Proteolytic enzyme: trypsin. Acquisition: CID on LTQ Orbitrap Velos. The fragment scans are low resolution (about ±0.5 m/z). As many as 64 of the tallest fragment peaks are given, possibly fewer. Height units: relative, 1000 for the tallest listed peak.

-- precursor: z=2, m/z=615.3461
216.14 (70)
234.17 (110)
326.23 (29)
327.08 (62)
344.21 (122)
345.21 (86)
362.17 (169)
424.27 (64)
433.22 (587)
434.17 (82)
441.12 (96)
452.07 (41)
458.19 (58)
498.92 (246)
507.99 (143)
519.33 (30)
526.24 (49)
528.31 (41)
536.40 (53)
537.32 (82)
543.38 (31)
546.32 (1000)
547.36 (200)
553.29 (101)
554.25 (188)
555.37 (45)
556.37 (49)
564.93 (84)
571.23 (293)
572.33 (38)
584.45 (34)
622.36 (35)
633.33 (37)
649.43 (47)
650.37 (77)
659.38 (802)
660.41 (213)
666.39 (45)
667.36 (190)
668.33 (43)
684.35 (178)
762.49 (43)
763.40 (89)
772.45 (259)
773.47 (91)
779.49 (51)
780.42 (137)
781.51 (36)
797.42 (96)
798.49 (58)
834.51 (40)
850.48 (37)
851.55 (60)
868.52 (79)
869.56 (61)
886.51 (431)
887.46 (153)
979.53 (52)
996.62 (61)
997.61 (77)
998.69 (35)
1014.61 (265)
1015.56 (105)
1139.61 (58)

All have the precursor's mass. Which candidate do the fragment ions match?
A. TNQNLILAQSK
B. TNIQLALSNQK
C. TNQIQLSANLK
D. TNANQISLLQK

TNQNLILAQSK, option A.

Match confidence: 99%
Assignments:
ion	m/z
y2+	234.17
b3-H2O+	326.23
b3-NH3+	327.08
b3+ or y3-H2O+	344.21
y3+	362.17
y4+	433.22
y4+ M+1	434.17
b4-NH3+	441.12
b4+	458.19
y9++	507.99
y5-H2O+	528.31
y5+	546.32
y5+ M+1	547.36
b5-H2O+	553.29
b5-NH3+	554.25
b5-NH3+ M+1	555.37
y10++	564.93
b5+	571.23
b5+ M+1	572.33
y6+	659.38
y6+ M+1	660.41
b6-H2O+	666.39
b6-NH3+	667.36
b6-NH3+ M+1	668.33
b6+	684.35
y7+	772.45
y7+ M+1	773.47
b7-H2O+	779.49
b7-NH3+	780.42
b7-NH3+ M+1	781.51
b7+	797.42
b7+ M+1	798.49
b8-H2O+	850.48
b8-NH3+	851.55
y8+	886.51
y8+ M+1	887.46
b9-NH3+	979.53
y9-NH3+	997.61
y9-NH3+ M+1	998.69
y9+	1014.61
y9+ M+1	1015.56